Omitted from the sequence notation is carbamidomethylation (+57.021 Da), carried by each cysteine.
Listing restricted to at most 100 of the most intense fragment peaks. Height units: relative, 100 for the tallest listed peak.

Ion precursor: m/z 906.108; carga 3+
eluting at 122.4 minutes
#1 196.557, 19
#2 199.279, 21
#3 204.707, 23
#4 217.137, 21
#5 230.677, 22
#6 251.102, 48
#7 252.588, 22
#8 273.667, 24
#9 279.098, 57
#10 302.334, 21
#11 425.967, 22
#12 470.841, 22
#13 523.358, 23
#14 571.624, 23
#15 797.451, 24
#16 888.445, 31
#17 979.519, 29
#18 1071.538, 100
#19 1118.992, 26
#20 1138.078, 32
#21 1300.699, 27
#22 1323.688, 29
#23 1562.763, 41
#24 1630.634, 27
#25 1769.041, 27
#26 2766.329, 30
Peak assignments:
1071.54: y10
1300.70: y12 +TK
1562.76: y14 +DF
888.45: y16^2+ +NV
1138.08: y21^2+
279.10: b2 +DY
251.10: a2
Likeliest peptide: DYYSGEILNVDFTKPTEAAAEINR, high, 90%
Elemental formula: C120H182N30O42
Calculated monoisotopic mass: 2715.3028 Da
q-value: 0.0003
Precursor neutral mass: 2715.302 Da

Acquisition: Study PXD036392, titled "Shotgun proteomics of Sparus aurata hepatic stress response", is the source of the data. The sample derives from Sparus aurata. The protease here was trypsin. Instrument used: Q Exactive.